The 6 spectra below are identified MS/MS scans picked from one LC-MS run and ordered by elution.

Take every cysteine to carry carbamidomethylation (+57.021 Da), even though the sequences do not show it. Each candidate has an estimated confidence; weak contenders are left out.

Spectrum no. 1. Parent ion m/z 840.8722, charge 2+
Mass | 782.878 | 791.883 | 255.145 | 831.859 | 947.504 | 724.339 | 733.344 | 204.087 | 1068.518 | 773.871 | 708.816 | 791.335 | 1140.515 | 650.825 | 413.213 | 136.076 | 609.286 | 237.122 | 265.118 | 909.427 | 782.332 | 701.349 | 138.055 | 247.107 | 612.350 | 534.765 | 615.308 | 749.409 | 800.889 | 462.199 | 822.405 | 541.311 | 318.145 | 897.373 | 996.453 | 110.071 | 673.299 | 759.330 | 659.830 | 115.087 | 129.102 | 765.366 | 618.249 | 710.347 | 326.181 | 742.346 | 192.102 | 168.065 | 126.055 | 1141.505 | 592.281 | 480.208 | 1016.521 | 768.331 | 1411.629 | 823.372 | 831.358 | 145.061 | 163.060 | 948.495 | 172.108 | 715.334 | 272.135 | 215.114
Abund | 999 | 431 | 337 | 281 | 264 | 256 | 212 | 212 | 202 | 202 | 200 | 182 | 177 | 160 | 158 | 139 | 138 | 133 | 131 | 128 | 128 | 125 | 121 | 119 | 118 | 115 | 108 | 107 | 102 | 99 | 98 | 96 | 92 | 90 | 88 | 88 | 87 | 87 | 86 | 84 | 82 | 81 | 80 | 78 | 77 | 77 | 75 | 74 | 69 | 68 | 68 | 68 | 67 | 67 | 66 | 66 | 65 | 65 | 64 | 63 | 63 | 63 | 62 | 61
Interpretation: YTAGSSS[Phospho]PTHAKSAHV (90%); else YTAGSS[Phospho]SPTHAKSAHV (5%)
Too few site-determining ions to place the modification firmly.
Modifications: phosphorylation on S7 | Theoretical neutral mass: 1679.7305 Da | Share of listed intensity explained: 42% | Bonds covered: 11 of 15 | Precursor neutral mass: 1679.730 Da | Residues the ladder does not order: Y1-T2, G4-S5, S6-S7, P8-T9
Peak annotations (top candidate): 791.88 -> prec-H3PO4(2+), 255.15 -> y2, 831.86 -> prec-H2O(2+), 947.50 -> y9, 733.34 -> b15-H3PO4(2+), 708.82 -> y14(2+), 413.21 -> y4, 136.08 -> immonium Y, 237.12 -> a2, 265.12 -> b2, 782.33 -> b15(2+), 247.11 -> b2-H2O, 612.35 -> y6, 749.41 -> y7, 462.20 -> b5-H2O, 541.31 -> y5, 318.15 -> b3-H2O, 110.07 -> immonium H, 673.30 -> y13(2+), 659.83 -> y14-H3PO4(2+), 710.35 -> y15-H3PO4(2+), 326.18 -> y3, 480.21 -> b5, 1016.52 -> y10-H3PO4, 145.06 -> int GS

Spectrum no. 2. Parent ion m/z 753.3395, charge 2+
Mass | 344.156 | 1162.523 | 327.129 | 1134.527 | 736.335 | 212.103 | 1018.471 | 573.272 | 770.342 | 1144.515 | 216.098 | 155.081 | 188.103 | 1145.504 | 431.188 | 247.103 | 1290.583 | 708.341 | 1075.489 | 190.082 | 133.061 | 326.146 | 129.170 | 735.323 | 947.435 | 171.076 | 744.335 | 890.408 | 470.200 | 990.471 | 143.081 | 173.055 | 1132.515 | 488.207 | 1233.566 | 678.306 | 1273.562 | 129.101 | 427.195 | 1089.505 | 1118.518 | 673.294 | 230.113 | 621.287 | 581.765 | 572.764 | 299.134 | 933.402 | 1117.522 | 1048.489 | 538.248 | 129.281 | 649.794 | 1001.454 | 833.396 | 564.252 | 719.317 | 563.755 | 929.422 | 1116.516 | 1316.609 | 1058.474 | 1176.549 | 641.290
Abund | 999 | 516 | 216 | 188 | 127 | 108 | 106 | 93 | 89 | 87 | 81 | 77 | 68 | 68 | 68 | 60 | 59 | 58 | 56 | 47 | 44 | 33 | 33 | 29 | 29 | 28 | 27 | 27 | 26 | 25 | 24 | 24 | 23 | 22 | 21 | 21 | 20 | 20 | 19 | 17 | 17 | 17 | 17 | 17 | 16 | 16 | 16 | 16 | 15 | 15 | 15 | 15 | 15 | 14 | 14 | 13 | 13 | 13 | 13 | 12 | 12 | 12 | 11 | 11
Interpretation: NTGGSRYPGQGSPGGN (99%)
Modifications: none | Theoretical neutral mass: 1504.6655 Da | Share of listed intensity explained: 92% | Bonds covered: 14 of 15 | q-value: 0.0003 | Precursor neutral mass: 1504.664 Da | Termini: one end was not made by the enzyme | Residues the ladder does not order: N1-T2
Peak annotations: 344.16 -> y4, 1162.52 -> b12, 327.13 -> y4-NH3, 1134.53 -> a12, 736.34 -> b7, 212.10 -> int PGG, 1018.47 -> b10, 573.27 -> b6, 770.34 -> y9, 1144.52 -> b12-H2O, 216.10 -> b2, 155.08 -> int PG, 188.10 -> a2, 1145.50 -> b12-NH3, 431.19 -> y5, 247.10 -> y3, 1290.58 -> y14, 708.34 -> a7, 1075.49 -> b11, 190.08 -> y2, 133.06 -> y1, 326.15 -> y4-H2O, 744.34 -> prec-H2O(2+), 890.41 -> b9, 470.20 -> y6-H2O, 990.47 -> a10, 173.06 -> y2-NH3, 488.21 -> y6, 1233.57 -> y13, 678.31 -> b15-H2O(2+), 1273.56 -> y14-NH3, 427.20 -> int PGQGS, 1089.51 -> y11, 673.29 -> y8, 621.29 -> b13-H2O(2+), 581.77 -> b12(2+), 572.76 -> b12-H2O(2+), 299.13 -> int GSPG, 933.40 -> y10, 538.25 -> b11(2+), 649.79 -> b14-H2O(2+), 1001.45 -> b10-NH3, 833.40 -> b8, 719.32 -> b7-NH3, 1316.61 -> b14, 1058.47 -> b11-NH3, 1176.55 -> y12

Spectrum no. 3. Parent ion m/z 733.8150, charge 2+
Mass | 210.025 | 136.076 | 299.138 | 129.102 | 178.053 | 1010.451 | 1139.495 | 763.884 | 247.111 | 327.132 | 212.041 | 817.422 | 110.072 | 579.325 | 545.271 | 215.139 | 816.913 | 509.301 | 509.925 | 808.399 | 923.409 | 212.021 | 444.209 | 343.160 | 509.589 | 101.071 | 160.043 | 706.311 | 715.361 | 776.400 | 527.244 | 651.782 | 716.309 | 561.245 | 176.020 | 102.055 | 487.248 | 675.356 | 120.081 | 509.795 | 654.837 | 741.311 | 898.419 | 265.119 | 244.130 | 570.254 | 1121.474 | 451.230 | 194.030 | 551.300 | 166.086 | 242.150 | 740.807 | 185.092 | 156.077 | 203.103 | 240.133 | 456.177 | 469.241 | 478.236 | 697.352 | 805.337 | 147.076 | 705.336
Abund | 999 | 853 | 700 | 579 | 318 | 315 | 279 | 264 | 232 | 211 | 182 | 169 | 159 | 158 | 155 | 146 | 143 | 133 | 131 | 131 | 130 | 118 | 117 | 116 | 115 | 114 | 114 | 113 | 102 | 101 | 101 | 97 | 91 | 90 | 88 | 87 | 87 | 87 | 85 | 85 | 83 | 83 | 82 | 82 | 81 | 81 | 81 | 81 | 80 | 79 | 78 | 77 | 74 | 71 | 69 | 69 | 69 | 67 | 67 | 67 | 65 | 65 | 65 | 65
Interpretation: YYESDNDKERF selected as M+1 (99%)
Modifications: none | Theoretical neutral mass: 1464.6157 Da | Share of listed intensity explained: 34% | Bonds covered: 7 of 10 | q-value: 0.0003 | Precursor neutral mass: 1465.615 Da (M+1 peak) | Residues the ladder does not order: S4-D5, N6-D7, E9-R10
Peak annotations: 136.08 -> immonium Y, 299.14 -> a2, 1010.45 -> y8, 1139.50 -> y9, 327.13 -> b2, 579.33 -> y4, 808.40 -> y6, 651.78 -> y10(2+), 561.25 -> y9-H2O(2+), 102.06 -> immonium E, 120.08 -> immonium F, 570.25 -> y9(2+), 1121.47 -> y9-H2O, 451.23 -> y3, 166.09 -> y1, 456.18 -> b3

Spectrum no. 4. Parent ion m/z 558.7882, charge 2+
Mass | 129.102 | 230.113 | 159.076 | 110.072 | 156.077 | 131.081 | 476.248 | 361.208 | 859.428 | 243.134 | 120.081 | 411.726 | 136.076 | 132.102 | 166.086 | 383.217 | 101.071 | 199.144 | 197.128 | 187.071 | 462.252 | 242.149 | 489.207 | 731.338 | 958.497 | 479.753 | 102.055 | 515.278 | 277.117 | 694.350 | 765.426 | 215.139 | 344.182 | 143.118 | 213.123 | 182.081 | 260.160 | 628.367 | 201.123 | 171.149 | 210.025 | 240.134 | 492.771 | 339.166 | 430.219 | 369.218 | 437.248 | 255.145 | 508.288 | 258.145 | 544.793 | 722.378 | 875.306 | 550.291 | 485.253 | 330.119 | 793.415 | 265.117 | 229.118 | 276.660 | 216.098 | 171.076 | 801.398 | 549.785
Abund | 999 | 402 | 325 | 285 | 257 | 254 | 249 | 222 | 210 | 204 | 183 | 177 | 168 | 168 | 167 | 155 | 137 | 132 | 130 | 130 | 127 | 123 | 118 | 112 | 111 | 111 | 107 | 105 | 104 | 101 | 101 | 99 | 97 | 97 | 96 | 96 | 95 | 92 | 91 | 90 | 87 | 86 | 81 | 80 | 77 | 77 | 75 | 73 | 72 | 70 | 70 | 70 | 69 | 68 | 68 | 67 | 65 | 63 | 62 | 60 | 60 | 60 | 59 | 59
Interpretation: SAVKELHGEF (99%)
Modifications: none | Theoretical neutral mass: 1115.5611 Da | Share of listed intensity explained: 39% | Bonds covered: 8 of 9 | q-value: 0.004 | Precursor neutral mass: 1115.562 Da | Termini: one end was not made by the enzyme | Residues the ladder does not order: S1-A2
Peak annotations: 159.08 -> b2, 110.07 -> immonium H, 131.08 -> a2, 476.25 -> b9(2+), 859.43 -> y7, 120.08 -> immonium F, 411.73 -> b8(2+), 166.09 -> y1, 383.22 -> b7(2+), 489.21 -> y4, 731.34 -> y6, 958.50 -> y8, 479.75 -> y8(2+), 102.06 -> immonium E, 515.28 -> b5, 277.12 -> y2-H2O, 765.43 -> b7, 628.37 -> b6, 240.13 -> b3-H2O, 430.22 -> y7(2+), 508.29 -> int KELH, 258.15 -> b3, 550.29 -> prec-H2O(2+) isotope, 549.79 -> prec-H2O(2+)

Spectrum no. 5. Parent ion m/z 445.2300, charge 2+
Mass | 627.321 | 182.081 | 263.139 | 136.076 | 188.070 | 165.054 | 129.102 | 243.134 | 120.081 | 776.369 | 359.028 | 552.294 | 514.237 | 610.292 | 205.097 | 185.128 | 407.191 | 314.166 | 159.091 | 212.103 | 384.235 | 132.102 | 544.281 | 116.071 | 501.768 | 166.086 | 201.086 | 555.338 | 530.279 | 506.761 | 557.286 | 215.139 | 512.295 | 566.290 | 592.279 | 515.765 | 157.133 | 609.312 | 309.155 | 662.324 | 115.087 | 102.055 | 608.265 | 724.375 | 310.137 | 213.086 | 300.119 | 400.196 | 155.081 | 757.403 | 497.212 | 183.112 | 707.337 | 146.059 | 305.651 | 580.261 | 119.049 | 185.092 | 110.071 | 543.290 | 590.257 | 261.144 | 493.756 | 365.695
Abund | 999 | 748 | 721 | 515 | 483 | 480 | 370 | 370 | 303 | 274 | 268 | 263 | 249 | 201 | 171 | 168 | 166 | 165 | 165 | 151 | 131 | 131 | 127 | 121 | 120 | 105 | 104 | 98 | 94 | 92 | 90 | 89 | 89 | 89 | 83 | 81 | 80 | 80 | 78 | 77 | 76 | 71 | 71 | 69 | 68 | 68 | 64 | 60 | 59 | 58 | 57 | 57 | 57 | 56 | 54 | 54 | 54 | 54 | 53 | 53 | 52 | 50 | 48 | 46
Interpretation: LNRQDPF (99%)
Modifications: none | Theoretical neutral mass: 888.4454 Da | Share of listed intensity explained: 34% | Bonds covered: 6 of 6 | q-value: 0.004 | Precursor neutral mass: 888.445 Da | Termini: one end was not made by the enzyme | Residues the ladder does not order: none
Peak annotations: 627.32 -> b5, 263.14 -> y2, 120.08 -> immonium F, 776.37 -> y6, 514.24 -> int NRQD, 610.29 -> b5-NH3, 314.17 -> b5(2+), 384.24 -> b3, 166.09 -> y1, 512.30 -> b4, 609.31 -> b5-H2O, 662.32 -> y5, 724.38 -> b6, 400.20 -> int RQD, 305.65 -> b5-NH3(2+)

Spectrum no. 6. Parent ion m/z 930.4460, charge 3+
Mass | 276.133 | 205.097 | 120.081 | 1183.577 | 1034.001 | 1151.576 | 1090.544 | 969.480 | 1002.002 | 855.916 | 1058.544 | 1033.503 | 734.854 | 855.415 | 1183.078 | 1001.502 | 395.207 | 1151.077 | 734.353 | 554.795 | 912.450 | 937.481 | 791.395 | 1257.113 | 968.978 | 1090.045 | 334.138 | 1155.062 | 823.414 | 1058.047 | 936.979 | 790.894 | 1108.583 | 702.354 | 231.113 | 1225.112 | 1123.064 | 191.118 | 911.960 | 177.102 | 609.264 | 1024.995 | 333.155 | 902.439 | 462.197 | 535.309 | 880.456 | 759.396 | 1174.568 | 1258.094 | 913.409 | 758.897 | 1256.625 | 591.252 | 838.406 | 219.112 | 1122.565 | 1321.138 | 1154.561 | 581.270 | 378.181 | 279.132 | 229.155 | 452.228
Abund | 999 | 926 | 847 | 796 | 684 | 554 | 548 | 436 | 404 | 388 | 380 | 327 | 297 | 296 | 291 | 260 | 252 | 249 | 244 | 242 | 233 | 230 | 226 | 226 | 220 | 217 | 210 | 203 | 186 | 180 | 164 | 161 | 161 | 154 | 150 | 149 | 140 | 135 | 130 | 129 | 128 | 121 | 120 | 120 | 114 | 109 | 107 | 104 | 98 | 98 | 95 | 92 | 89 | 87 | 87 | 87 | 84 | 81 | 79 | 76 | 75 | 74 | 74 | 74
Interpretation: FGAFGEIEN[Deamidated]IELPM[Oxidation]DTKTNERRGF selected as M+1 (85%); else FGAFGEIENIELPM[Oxidation]DTKTNERRGF selected as M+2 (5%)
The 1 Da shift has two readings: isotope or deamidation.
Modifications: deamidation on N9 and oxidation on M14 | Theoretical neutral mass: 2787.3174 Da | Share of listed intensity explained: 64% | Bonds covered: 14 of 23 | Precursor neutral mass: 2788.316 Da (M+1 peak) | Residues the ladder does not order: P13-D15, T16-E20, R21-F24
Peak annotations (top candidate): 276.13 -> b3, 205.10 -> b2, 120.08 -> immonium F, 1183.58 -> y20(2+), 1034.00 -> y17(2+), 1090.54 -> y18(2+), 969.48 -> y16(2+), 855.92 -> y14(2+) isotope, 734.85 -> y12(2+) isotope, 855.42 -> y14(2+), 734.35 -> y12(2+), 554.80 -> y9(2+), 791.40 -> y13(2+) isotope, 1257.11 -> y21(2+), 334.14 -> int FGE, 1155.06 -> y19(2+), 823.41 -> y14-CH4SO(2+), 790.89 -> y13(2+), 1108.58 -> y9, 702.35 -> y12-CH4SO(2+), 191.12 -> int AF-CO, 911.96 -> y15(2+), 177.10 -> a2, 609.26 -> b6, 1025.00 -> y17-H2O(2+), 333.16 -> int GAFG, 535.31 -> y4, 759.40 -> y13-CH4SO(2+) isotope, 1174.57 -> y20-H2O(2+), 758.90 -> y13-CH4SO(2+), 591.25 -> b6-H2O, 838.41 -> y21(3+), 219.11 -> int AF, 1321.14 -> y23(2+), 581.27 -> a6

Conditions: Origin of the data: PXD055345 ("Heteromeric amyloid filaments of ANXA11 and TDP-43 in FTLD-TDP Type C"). organism=Homo sapiens. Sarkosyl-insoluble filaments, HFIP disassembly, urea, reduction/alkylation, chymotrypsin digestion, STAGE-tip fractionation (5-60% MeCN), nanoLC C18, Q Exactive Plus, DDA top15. Experimental condition: material: prefrontal cortex, sarkosyl-insoluble filament extract; clinical group: FTLD-TDP type C; extract: sarkosyl-insoluble, chymotrypsin digest; fraction: 1. Peptides were produced with chymotrypsin as the protease. Instrument = Q Exactive Plus; fragmentation = HCD.